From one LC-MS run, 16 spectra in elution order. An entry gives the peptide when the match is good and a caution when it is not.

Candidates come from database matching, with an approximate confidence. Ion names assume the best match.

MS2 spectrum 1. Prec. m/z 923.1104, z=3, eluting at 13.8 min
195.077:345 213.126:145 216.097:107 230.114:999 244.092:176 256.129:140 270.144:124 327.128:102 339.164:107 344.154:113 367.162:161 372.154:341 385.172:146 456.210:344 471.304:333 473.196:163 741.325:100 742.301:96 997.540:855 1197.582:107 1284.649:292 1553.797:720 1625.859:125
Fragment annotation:
y4: 471.304
y10: 997.540
y13: 1284.649
y16: 1553.797
b2: 230.114
b3: 344.154
b4: 473.196
b3-NH3: 327.128
b7-H2O: 741.325
b7-NH3: 742.301
int QS: 216.097
int NE: 244.092
int SAP: 256.129
int PAT: 270.144
int PASE: 385.172
int PASEA: 456.210
ID: TQNEQSAPASEAPATSAEPTGEAAPARK (prob. 0.90)
Chemical formula: C113H183N35O46
Explained intensity: 78%
Specificity: one end was not made by the enzyme

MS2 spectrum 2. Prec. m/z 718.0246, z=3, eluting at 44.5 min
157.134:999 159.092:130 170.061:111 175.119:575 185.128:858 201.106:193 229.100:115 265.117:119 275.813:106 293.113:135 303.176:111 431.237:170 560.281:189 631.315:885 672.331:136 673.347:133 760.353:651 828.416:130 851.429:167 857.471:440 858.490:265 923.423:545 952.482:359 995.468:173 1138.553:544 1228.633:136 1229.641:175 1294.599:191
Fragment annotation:
y1: 175.119
y2: 303.176
y3: 431.237
y4: 560.281
y5: 631.315
y6: 760.353
y7: 923.423
b2: 185.128
b9: 857.471
a2: 157.134
int PM-CO: 201.106
int PM: 229.100
int YE-CO: 265.117
int YE: 293.113
ID: AIDSSGKVVPMAAYEAEQQR selected as M+2 (prob. 0.65); alternatively ALDSSGKVVPMAAYEAEQQR selected as M+2 (prob. 0.25)

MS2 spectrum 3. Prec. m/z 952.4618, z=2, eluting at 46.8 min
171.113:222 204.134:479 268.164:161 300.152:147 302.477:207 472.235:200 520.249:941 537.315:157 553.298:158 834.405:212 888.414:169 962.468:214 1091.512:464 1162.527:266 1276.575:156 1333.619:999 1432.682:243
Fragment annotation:
y2: 204.134
y4: 520.249
y7: 834.405
y8: 962.468
y9: 1091.512
y10: 1162.527
y11: 1276.575
y12: 1333.619
y13: 1432.682
b5: 472.235
b3-H2O: 268.164
b6-H2O: 553.298
int IG: 171.113
int IGE: 300.152
ID: ATIGEVGNAEQSNINW(+15.99)GK (prob. 0.75); alternatively anything else (prob. 0.25)

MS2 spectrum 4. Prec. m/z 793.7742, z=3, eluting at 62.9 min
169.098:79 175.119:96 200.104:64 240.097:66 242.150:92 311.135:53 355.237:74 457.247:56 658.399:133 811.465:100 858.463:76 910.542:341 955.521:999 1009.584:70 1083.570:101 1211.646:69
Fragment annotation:
y1: 175.119
y6: 658.399
y8: 858.463
y9: 955.521
y10: 1083.570
y11: 1211.646
b3: 242.150
b4: 355.237
b9: 811.465
b10: 910.542
b11: 1009.584
int PA: 169.098
int AQ: 200.104
ID: AGIIKEGAAVVSAQQPAEAAEVLR selected as M+1 (prob. 0.90)
Chemical formula: C103H176N30O34
Explained intensity: 93%

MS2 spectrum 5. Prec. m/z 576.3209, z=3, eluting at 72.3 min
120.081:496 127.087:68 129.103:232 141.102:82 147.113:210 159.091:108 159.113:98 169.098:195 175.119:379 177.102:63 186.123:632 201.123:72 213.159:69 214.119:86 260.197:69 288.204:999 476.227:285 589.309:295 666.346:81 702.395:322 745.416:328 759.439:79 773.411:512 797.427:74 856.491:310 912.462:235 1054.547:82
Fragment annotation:
y1: 175.119
y2: 288.204
y7: 759.439
y8: 856.491
b6: 773.411
b9: 1054.547
a6: 745.416
immonium F: 120.081
immonium W: 159.091
ID: WSRFPVPPSVAVDLR selected as M+1 (prob. 0.90)
Chemical formula: C81H124N22O20
Explained intensity: 51%

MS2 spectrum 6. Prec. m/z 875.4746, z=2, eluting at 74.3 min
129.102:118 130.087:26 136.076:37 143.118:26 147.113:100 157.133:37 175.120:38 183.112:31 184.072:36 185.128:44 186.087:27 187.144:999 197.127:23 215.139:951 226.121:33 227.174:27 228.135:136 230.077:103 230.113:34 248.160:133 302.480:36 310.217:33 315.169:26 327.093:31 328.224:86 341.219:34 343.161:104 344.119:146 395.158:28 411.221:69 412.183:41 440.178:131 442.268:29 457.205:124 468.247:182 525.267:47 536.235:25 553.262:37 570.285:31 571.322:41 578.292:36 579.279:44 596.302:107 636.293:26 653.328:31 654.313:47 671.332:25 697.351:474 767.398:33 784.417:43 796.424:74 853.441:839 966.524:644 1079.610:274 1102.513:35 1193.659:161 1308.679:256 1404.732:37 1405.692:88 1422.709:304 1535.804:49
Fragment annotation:
y1: 147.113
y2: 248.160
y3: 411.221
y4: 468.247
y5: 596.302
y6: 697.351
y7: 796.424
y8: 853.441
y9: 966.524
y10: 1079.610
y11: 1193.659
y12: 1308.679
y13: 1422.709
y14: 1535.804
b2: 215.139
b3: 328.224
b4: 442.268
b6: 671.332
b7: 784.417
y1-H2O: 129.102
y1-NH3: 130.087
y5-H2O: 578.292
y5-NH3: 579.279
y13-NH3: 1405.692
b2-H2O: 197.127
b3-H2O: 310.217
b6-H2O: 653.328
b6-NH3: 654.313
b7-NH3: 767.398
a2: 187.144
int QG: 186.087
int LI: 227.174
int IN: 228.135
int NN(+0.98): 230.077
int TQ: 230.113
int LIN: 341.219
int INN(+0.98): 343.161
int NN(+0.98)N: 344.119
int INN(+0.98)N: 457.205
immonium Y: 136.076
ID: TLINN(+0.98)NIIGVTQGYTK (prob. 0.98)
Chemical formula: C77H128N20O26
Explained intensity: 90%

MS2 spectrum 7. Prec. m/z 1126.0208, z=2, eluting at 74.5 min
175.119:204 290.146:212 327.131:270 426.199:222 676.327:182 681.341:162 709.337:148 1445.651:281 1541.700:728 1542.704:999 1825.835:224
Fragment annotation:
y1: 175.119
y2: 290.146
y6: 676.327
y15: 1541.700
b5: 426.199
b7: 709.337
a7: 681.341
int PGGD: 327.131
y15+i: 1542.704
ID: VPGGDPWPPADAVAEDATVDDR selected as M+1 (prob. 0.60); alternatively anything else (prob. 0.40)

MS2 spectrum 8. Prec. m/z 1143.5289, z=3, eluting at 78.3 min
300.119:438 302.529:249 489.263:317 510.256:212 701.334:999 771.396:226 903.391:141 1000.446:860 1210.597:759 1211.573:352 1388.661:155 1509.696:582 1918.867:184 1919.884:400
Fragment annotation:
y4: 489.263
y6: 701.334
y8: 903.391
y9: 1000.446
y11: 1210.597
y14: 1509.696
b7: 771.396
b12: 1388.661
b18: 1918.867
int PSD: 300.119
int PSDPL: 510.256
b18+i: 1919.884
ID: VRGDTIETSWQDSEVSGAPSDPLPSDPDWAGR selected as M+1 (prob. 0.90)
Chemical formula: C146H219N41O55
Explained intensity: 90%

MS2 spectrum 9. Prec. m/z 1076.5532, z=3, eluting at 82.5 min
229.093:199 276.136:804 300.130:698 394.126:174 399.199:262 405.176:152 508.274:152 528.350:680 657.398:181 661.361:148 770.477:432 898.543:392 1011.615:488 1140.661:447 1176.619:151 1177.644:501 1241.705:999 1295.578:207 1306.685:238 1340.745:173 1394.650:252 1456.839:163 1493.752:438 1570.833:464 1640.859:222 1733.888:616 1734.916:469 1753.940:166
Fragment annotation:
y5: 528.350
y6: 657.398
y7: 770.477
y8: 898.543
y9: 1011.615
y10: 1140.661
y11: 1241.705
y14: 1570.833
y15: 1733.888
b2: 276.136
b3: 405.176
b11: 1295.578
b12: 1394.650
b13: 1493.752
int YDD: 394.126
ID: FQEQAEKFGTEVVYDDVTELQLEGPVKK selected as M+1 (prob. 0.90)
Chemical formula: C145H224N34O49
Explained intensity: 65%

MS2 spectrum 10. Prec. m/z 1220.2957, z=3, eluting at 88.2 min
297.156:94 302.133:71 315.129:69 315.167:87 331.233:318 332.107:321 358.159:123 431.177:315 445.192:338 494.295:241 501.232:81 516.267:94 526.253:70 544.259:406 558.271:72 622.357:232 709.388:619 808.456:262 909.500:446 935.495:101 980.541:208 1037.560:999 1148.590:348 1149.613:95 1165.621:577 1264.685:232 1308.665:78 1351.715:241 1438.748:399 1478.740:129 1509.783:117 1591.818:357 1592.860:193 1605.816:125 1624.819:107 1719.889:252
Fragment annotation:
y3: 331.233
y4: 494.295
y6: 622.357
y7: 709.388
y8: 808.456
y9: 909.500
y10: 980.541
y11: 1037.560
y12: 1165.621
y13: 1264.685
y14: 1351.715
y15: 1438.748
y16: 1509.783
y17: 1624.819
b3: 302.133
b4: 431.177
b5: 544.259
b15: 1478.740
b16: 1591.818
b18: 1719.889
y12-NH3: 1148.590
y34-NH3^2: 1605.816
b5-H2O: 526.253
a5: 516.267
int SVQ-H2O: 297.156
int QDA: 315.129
int SVQ: 315.167
int SDE: 332.107
int DEI: 358.159
int SDEI: 445.192
ID: VSDEIIADGVATHGLLGASVQDASSVQGATVSGAYIAK selected as M+1 (prob. 0.98)
Chemical formula: C157H257N43O57
Explained intensity: 93%

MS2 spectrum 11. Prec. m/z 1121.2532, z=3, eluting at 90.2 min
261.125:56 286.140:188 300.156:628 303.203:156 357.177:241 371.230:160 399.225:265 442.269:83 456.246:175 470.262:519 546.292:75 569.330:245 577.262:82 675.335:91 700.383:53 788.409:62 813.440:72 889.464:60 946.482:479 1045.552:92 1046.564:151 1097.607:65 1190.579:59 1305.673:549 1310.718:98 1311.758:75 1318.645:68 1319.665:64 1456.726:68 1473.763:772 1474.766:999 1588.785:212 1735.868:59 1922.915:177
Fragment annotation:
y3: 303.203
y5: 546.292
y6: 675.335
y7: 788.409
y8: 889.464
y9: 946.482
y10: 1045.552
y12: 1305.673
y14: 1473.763
y15: 1588.785
y16: 1735.868
b3: 300.156
b4: 399.225
b5: 470.262
b6: 569.330
b11: 1097.607
b14: 1310.718
y14-NH3: 1456.726
a4: 371.230
a5: 442.269
int PY: 261.125
int DVA: 286.140
int LEN: 357.177
y10+i: 1046.564
y14+i: 1474.766
ID: AIDVAVKDATLAAAKGEFDPAPYVGTLENEGVK selected as M+2 (prob. 0.99)
Chemical formula: C150H239N37O50
Explained intensity: 89%

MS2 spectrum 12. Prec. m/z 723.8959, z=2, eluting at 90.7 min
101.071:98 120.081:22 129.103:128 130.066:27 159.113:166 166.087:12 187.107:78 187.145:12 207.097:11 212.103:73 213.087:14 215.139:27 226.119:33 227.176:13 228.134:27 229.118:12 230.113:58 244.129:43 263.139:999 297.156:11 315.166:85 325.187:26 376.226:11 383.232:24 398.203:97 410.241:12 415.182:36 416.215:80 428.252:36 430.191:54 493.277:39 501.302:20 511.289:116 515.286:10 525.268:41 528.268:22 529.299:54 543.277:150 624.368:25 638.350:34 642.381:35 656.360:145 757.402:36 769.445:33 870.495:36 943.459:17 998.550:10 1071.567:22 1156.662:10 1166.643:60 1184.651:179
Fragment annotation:
y1: 166.087
y2: 263.139
y3: 376.226
b2: 187.107
b3: 315.166
b4: 416.215
b5: 529.299
b6: 642.381
b7: 757.402
b10: 1071.567
b11: 1184.651
b3-H2O: 297.156
b4-H2O: 398.203
b5-H2O: 511.289
b6-H2O: 624.368
b11-H2O: 1166.643
a2: 159.113
a5: 501.302
a11: 1156.662
int TL-CO: 187.145
int QT-H2O: 212.103
int TL: 215.139
int LI: 227.176
int VQ: 228.134
int ID: 229.118
int QT: 230.113
int DK: 244.129
int IDAD: 415.182
int ADKI: 428.252
int DADK: 430.191
immonium Q: 101.071
immonium F: 120.081
ID: SVQTLIDADKIPF (prob. 0.99)
Chemical formula: C66H107N15O21
Explained intensity: 76%
Protein: Triosephosphate isomerase (tpiA, A0AAJ5VDT3)
Specificity: one end was not made by the enzyme

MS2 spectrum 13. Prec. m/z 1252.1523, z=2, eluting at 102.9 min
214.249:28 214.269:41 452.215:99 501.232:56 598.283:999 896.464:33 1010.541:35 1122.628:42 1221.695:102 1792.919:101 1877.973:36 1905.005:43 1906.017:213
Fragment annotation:
y6: 501.232
y7: 598.283
b8: 896.464
b10: 1122.628
b11: 1221.695
b18: 1905.005
int PPAGE: 452.215
b18+i: 1906.017
ID: ILDAAQFHILVTEGPDALPPAGEGA selected as M+1 (prob. 0.60); alternatively anything else (prob. 0.40)

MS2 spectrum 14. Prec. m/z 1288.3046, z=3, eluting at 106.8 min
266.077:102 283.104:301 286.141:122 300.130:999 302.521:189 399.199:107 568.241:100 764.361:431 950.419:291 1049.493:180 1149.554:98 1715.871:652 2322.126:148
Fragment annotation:
y6: 764.361
y8: 950.419
y9: 1049.493
y15: 1715.871
b3: 300.130
b4: 399.199
b3-NH3: 283.104
b6-NH3: 568.241
int VDA: 286.141
ID: NGQVDAVTTDEAILIGYAAQDPDNLKVVGEPFSEER selected as M+2 (prob. 0.60); alternatively anything else (prob. 0.40)

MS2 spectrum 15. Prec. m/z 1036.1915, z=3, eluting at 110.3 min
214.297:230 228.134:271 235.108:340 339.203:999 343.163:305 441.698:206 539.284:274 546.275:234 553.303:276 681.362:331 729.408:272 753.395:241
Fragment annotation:
y6: 729.408
b3: 228.134
b4: 343.163
b6: 553.303
b7: 681.362
int PLQ: 339.203
int PLQAE: 539.284
ID: AGVDPLQAEIDEVILGAANQAGEDNRNVAR selected as M+1 (prob. 0.50); alternatively anything else (prob. 0.50)

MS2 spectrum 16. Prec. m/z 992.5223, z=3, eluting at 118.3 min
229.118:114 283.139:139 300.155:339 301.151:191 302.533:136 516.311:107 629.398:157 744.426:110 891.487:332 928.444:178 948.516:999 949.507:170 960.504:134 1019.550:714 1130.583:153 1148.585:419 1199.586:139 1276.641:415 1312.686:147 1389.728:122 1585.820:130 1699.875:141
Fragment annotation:
y4: 516.311
y5: 629.398
y6: 744.426
y7: 891.487
y8: 948.516
y9: 1019.550
y10: 1148.585
y11: 1276.641
y12: 1389.728
b4: 301.151
b13: 1199.586
b14: 1312.686
b17: 1585.820
y10-H2O: 1130.583
b4-H2O: 283.139
int DI: 229.118
ID: GGSVIVDAADRSALTTALQEAGFDIEVLR selected as M+1 (prob. 0.90)
Chemical formula: C128H212N36O45
Explained intensity: 80%

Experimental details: This sample is of Microbacterium sp. origin. The sample: strain: HG3. The proteins had been digested by trypsin. Which instrument? Q Exactive HF.